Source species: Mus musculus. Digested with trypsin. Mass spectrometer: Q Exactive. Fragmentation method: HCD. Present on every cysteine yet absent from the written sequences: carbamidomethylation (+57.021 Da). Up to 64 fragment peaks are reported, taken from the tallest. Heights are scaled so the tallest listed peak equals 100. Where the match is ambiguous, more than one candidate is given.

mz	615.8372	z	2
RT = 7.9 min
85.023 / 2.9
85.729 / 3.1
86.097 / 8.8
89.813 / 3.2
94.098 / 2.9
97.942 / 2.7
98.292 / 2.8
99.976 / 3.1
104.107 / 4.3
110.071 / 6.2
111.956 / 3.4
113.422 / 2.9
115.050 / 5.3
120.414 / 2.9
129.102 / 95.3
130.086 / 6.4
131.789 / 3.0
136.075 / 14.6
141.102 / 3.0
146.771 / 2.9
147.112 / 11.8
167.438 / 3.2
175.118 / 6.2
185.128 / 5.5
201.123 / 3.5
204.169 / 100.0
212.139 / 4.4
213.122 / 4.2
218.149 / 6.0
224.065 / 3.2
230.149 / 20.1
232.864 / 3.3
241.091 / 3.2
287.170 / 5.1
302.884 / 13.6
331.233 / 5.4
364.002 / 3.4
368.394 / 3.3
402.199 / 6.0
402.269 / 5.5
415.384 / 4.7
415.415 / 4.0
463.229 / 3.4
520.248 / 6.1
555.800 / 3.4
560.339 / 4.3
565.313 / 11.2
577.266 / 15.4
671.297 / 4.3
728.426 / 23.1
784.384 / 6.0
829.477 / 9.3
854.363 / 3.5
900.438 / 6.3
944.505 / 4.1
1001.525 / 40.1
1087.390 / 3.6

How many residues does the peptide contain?
Residue count: 13.

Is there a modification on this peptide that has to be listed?
No, none to report.

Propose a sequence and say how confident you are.
TKGDTPASAALAK (near certain, 99%)

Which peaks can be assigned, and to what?
86.097 -> imm(L/I), 129.102 -> y1-H2O, 130.086 -> y1-NH3, 147.112 -> y1, 201.123 -> y2-NH3, 212.139 -> b2-H2O, 213.122 -> b2-NH3, 218.149 -> y2, 230.149 -> b2, 287.170 -> b3, 331.233 -> y3, 402.199 -> b4, 402.269 -> y4, 560.339 -> y6, 565.313 -> y12 2+, 728.426 -> y8, 829.477 -> y9, 900.438 -> b10, 944.505 -> y10, 1001.525 -> y11

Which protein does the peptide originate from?
MICOS complex subunit MIC60 (Immt, E9Q800), residues 131 to 143.

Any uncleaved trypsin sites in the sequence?
Missed cleavages: 1; C-terminal to K2.

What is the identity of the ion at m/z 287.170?
m/z 287.170 is labelled b3, which refers to the first 3 residues (TKG), charge 1+.